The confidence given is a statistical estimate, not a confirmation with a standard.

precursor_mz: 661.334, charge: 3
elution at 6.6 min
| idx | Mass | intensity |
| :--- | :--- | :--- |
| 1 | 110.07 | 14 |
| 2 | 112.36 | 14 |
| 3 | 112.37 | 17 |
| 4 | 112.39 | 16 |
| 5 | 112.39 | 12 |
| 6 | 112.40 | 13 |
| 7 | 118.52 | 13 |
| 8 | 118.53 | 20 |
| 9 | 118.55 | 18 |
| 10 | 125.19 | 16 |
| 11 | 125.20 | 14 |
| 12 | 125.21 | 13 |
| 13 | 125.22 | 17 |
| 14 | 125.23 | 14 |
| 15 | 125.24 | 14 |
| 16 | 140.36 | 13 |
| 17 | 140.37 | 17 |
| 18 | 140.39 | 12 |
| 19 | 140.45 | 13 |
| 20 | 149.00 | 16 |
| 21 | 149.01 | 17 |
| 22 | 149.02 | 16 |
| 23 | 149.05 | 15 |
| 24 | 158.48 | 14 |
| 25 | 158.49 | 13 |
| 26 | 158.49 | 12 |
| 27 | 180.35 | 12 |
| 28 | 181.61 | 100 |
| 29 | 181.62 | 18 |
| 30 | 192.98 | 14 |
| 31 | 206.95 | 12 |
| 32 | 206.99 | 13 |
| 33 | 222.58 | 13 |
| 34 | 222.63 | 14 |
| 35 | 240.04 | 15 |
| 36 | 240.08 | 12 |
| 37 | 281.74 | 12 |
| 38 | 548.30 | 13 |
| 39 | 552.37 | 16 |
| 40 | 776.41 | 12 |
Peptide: [TMTpro]-ENVEQC[Carbamidomethyl]HNDTK[TMTpro]
Confidence: 0.90
Formula: C69[13C]14H134N20[15N]4O29S
Calculated mass: 1980.9820 Da
Explained intensity: 8%
Backbone bonds with an ion: 3 of 10
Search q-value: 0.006
Peak assignments:
immonium H: 110.07
b2: 548.30
y2: 552.37
b4: 776.41

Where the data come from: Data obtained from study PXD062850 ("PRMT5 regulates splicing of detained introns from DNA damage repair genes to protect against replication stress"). The biological material was derived from Homo sapiens. Conditions of this sample: material: Merkel cell carcinoma cells. Digestion enzyme: trypsin. Fragmentation: HCD; instrument: Orbitrap Eclipse.